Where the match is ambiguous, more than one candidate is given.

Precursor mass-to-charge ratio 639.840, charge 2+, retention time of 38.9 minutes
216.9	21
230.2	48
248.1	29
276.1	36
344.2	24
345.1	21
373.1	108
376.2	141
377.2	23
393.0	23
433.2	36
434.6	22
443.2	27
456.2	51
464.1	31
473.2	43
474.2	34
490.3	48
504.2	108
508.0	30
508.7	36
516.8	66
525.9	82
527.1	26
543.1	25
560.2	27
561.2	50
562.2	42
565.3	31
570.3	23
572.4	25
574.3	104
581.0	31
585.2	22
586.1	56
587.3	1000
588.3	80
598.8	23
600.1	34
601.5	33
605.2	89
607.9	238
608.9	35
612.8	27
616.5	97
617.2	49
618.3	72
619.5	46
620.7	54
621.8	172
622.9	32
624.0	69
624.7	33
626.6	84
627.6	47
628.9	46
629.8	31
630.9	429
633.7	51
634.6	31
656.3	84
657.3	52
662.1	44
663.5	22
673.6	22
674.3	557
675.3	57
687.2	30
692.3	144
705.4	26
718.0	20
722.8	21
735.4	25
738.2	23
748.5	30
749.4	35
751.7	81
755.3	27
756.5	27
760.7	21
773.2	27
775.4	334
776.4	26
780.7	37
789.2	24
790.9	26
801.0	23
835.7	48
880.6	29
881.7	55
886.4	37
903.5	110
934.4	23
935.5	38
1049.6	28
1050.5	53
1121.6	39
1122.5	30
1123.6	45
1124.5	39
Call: MPFQTSPGGK[TMT6plex] (0.99)
Share of listed intensity explained: 50%; Bonds covered: 8 of 9; From protein: Methyl-CpG-binding protein 2 (MECP2, P51608); Order taken from the database: G9-K10
Peak assignments: 376.2 is y1 or b3, 433.2 is y2, 490.3 is y3, 504.2 is b4, 525.9 is y8^2, 570.3 is y4-NH3, 574.3 is y9^2, 587.3 is y4, 588.3 is y4 13C, 605.2 is b5, 630.9 is precursor-H2O^2, 656.3 is y5-H2O, 674.3 is y5, 692.3 is b6, 775.4 is y6, 776.4 is y6 13C, 903.5 is y7, 1050.5 is y8

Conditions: The sample was obtained from Homo sapiens. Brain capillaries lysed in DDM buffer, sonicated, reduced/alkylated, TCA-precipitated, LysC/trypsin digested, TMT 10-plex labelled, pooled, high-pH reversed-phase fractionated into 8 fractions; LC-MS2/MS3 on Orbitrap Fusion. Digestion of the proteins employed trypsin. The measurements used Orbitrap Fusion as the mass spectrometer and CID for fragmentation. MS2 resolution: low (0.5 m/z tolerance).